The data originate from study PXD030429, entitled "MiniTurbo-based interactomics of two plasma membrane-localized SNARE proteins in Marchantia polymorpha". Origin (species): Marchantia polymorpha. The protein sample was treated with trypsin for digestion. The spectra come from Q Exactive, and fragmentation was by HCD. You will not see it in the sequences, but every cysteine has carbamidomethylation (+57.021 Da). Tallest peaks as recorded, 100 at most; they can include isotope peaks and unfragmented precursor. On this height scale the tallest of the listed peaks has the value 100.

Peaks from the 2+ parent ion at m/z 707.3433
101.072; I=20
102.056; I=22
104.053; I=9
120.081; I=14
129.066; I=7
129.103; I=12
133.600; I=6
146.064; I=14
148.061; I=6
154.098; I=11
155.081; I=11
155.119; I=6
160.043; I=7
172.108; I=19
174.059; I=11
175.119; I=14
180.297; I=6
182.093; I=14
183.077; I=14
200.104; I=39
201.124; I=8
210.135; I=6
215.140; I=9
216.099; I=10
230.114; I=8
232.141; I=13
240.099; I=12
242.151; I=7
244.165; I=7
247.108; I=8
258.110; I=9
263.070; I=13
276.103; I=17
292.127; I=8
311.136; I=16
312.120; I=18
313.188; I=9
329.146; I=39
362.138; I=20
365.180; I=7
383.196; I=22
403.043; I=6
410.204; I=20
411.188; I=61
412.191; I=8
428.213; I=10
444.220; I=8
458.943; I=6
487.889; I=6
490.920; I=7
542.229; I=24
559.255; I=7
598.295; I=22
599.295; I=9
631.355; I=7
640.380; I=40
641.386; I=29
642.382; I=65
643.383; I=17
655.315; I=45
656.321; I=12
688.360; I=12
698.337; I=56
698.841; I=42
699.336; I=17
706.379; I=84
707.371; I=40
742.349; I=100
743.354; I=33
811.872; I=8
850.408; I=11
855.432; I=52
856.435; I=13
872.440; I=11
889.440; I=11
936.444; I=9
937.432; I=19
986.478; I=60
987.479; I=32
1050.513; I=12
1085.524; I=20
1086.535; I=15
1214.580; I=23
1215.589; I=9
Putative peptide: QAEVMISGPGPGRD [high, 99%]
PTMs: none | Chemical formula: C58H96N18O21S | Monoisotopic mass: 1412.6718 Da | Precursor error: +0.2 ppm | Share of listed intensity explained: 55% | Cleavages seen: 8 of 13 | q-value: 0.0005 | Peptide ends: one end was not made by the enzyme
Peak labels: 101.072 [a1+]; 102.056 [imm E]; 104.053 [imm M]; 155.081 [int(GP)]; 172.108 [a2+]; 182.093 [b2-H2O+]; 183.077 [b2-NH3+]; 200.104 [b2+]; 201.124 [int(IS)]; 311.136 [b3-H2O+]; 312.120 [b3-NH3+]; 329.146 [b3+]; 410.204 [b4-H2O+]; 411.188 [b4-NH3+]; 412.191 [b4-NH3+ M+1]; 428.213 [b4+]; 444.220 [y4+]; 542.229 [b5-NH3+]; 559.255 [b5+]; 598.295 [y6+]; 599.295 [y6+ M+1]; 655.315 [y7+]; 656.321 [y7+ M+1]; 698.337 [prec-H2O++]; 698.841 [prec-H2O++ M+1]; 699.336 [prec-H2O++ M+2]; 742.349 [y8+]; 743.354 [y8+ M+1]; 855.432 [y9+]; 856.435 [y9+ M+1]; 986.478 [y10+]; 987.479 [y10+ M+1]; 1214.580 [y12+]; 1215.589 [y12+ M+1]